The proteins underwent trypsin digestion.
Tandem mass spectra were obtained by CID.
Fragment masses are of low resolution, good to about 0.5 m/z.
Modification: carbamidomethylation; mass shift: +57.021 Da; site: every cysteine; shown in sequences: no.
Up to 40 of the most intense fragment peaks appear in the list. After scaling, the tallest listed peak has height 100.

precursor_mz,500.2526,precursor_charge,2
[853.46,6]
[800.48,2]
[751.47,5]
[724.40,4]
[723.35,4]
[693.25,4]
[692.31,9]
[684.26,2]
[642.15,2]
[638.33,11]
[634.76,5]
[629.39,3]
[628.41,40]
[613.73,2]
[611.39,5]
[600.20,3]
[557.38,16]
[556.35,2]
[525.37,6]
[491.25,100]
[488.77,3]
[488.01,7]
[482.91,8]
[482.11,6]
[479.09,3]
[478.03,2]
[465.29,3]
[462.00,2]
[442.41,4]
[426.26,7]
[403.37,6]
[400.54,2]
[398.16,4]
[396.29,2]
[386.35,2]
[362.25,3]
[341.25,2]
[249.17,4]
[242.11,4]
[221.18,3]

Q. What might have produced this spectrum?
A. QAGWDTVSK(+8.01)
Conf.: 99%

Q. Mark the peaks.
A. 242.11 (y2+), 341.25 (y3+), 426.26 (b4-NH3+), 442.41 (y4+), 491.25 (prec-H2O++), 557.38 (y5+), 800.48 (y7+), 853.46 (y8-H2O+)